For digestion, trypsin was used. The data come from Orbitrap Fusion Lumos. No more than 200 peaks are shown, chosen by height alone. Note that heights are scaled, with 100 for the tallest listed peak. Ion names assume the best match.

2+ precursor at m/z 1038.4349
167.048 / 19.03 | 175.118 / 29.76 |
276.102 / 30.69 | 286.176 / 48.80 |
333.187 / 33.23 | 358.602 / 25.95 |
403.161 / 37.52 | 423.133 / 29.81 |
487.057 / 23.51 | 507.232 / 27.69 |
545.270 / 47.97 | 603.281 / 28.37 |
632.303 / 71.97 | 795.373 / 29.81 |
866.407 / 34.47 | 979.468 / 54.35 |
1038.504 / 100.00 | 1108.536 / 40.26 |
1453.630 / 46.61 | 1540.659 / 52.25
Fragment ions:
175.118 y1
333.187 y3
545.270 y5
632.303 y6
795.373 y7
866.407 y8
979.468 y9
1108.536 y10
1453.630 y13
1540.659 y14
276.102 b2
423.133 b3
603.281 y11-18(2+)
Candidates, best first:
* M[Oxidation]QM[Oxidation]LSDDDELAYSPDSAR [very high]
Precursor error: +4.5 ppm | Intensity explained: 65% | Bond coverage: 12 of 17 | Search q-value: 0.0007 | Precursor neutral mass: 2074.855 Da